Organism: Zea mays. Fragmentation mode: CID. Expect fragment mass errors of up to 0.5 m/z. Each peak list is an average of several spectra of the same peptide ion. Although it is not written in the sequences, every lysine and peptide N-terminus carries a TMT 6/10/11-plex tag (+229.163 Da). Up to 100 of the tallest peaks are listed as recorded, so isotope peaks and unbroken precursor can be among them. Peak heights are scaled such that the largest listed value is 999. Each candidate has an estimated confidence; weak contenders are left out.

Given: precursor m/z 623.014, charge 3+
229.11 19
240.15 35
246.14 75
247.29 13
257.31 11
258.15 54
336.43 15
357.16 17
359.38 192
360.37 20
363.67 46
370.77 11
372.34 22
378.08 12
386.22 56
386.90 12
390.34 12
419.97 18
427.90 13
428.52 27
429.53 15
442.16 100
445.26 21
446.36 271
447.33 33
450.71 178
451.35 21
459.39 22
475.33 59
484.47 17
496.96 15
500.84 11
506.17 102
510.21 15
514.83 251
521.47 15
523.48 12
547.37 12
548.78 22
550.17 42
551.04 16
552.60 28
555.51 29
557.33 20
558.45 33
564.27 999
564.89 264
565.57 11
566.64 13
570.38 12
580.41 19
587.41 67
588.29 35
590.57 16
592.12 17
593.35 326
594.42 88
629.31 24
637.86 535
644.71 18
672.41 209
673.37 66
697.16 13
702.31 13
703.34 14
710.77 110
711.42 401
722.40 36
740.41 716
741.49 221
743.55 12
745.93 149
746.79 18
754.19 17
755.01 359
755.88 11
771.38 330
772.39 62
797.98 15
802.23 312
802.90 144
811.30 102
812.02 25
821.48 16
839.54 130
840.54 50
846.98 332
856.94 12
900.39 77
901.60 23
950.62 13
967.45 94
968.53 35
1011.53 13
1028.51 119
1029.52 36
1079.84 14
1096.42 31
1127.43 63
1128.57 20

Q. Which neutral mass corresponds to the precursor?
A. M = (m/z − 1.00728) × 3 = 1866.020 Da.

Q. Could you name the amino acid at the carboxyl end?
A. The residue is arginine (R).

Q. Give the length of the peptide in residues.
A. Number of residues: 14.

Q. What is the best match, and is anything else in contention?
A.
1. TNLNVEQVFFSIAR 99%

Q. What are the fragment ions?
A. y(2) 246.14, y(3) 359.38, y(3) iso1 360.37, b(2) 445.26, y(4) 446.36, y(4) iso1 447.33, b(6) 2+ 450.71, b(7) 2+ 514.83, y(9) 2+ 548.78, b(8)-H2O 2+ 555.51, b(3) 558.45, b(8) 2+ 564.27, y(5) 593.35, y(5) iso1 594.42, b(9) 2+ 637.86, b(4) 672.41, b(4) iso1 673.37, b(10) 2+ 711.42, y(6)-H2O 722.40, y(6) 740.41, y(6) iso1 741.49, b(11)-H2O 2+ 745.93, b(11) 2+ 755.01, b(5) 771.38, b(5) iso1 772.39, b(12)-H2O 2+ or b(12)-NH3 2+ 802.90, b(12) 2+ 811.30, y(7) 839.54, y(7) iso1 840.54, b(13) 2+ 846.98, b(6) 900.39, y(8) 967.45, y(8) iso1 968.53, b(7) 1028.51, b(7) iso1 1029.52, y(9) 1096.42

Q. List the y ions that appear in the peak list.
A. y2, y3, y4, y5, y6, y7, y8 and y9.

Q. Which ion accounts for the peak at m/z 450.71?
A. The peak at m/z 450.71 is the ion b(6) 2+, which here means the first 6 residues (TNLNVE), charge 2+.